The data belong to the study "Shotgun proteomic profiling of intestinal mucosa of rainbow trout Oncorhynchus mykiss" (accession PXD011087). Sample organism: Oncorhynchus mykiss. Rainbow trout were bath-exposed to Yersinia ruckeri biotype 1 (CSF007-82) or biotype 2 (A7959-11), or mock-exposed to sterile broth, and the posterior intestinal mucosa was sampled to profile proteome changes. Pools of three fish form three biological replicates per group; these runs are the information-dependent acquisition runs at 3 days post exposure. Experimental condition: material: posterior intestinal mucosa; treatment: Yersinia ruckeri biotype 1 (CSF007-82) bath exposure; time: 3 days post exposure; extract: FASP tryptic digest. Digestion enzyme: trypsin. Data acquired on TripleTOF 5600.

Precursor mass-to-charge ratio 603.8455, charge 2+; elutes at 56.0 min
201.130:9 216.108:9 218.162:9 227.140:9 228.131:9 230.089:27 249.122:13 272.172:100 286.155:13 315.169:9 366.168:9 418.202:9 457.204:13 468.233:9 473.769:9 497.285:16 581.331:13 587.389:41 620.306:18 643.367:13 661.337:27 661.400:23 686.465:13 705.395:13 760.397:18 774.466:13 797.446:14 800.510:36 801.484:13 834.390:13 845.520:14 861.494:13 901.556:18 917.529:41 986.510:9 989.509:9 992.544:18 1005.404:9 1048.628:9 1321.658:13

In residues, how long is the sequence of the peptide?
11 amino acid residues.

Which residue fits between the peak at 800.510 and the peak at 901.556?
They sit 101.046 apart, and that matches threonine (T) (residue mass 101.048).

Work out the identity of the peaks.
* 587.389 = y5
* 686.465 = y6
* 800.510 = y7
* 901.556 = y8
* 1048.628 = y9
* 620.306 = b6

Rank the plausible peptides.
ASFTNVIVTVR (99%)

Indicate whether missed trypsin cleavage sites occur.
Zero.

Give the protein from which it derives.
Alpha-2-macroglobulin-like protein 1 (A0A8C7UEI2), residues 317 to 327; the same sequence is also encoded elsewhere (other genes: 4).

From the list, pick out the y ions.
y5, y6, y7, y8 and y9.

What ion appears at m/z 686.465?
Peak m/z 686.465 -> y6: the last 6 residues (VIVTVR), charge 1+.